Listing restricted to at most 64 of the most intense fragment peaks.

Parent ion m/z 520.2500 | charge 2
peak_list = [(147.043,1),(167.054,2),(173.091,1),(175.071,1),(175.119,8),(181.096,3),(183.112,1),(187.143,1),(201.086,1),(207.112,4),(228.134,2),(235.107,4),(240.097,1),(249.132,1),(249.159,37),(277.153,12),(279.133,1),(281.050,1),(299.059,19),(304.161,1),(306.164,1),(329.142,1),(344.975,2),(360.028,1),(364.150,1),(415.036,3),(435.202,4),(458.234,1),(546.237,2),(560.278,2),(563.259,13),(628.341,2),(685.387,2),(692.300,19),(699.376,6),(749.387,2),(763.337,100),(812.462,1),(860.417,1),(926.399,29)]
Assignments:
internal-AE-CO	173.09
y_1	175.12
internal-AE	201.09
internal-YA-CO	207.11
internal-YA	235.11
a_2	249.16
b_2	277.15
y_2	304.16
internal-AEQ	329.14
internal-YAE	364.15
y_3	435.20
y_4-NH3	546.24
y_4	563.26
y_5	692.30
y_6	763.34
y_7	926.40
Ranked matches:
1) LYAEQMER, firm, 99%
Mods: none
Molecular formula: C44H70N12O15S
Calculated mass: 1038.4804 Da
Explained intensity: 80%
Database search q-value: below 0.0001
Source protein: FACT complex subunit SPT16 (SUPT16H, Q9Y5B9)
Peptide ends: one end was not made by the enzyme
Order not shown by the fragments: none

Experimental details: The specimen is from Homo sapiens. Sample conditions: strain: HCT116; material: cells; treatment: doxorubicin and biotin; dose: doxorubicin 1 µM; biotin 50 µM; time: 24 h; medium: McCoy's 5A with dialyzed FBS; extract: streptavidin enrichment of biotinylated proteins. The protease here was trypsin. Instrument = Q Exactive. Where isotope peaks gave a fragment's charge, it was converted to its singly charged m/z.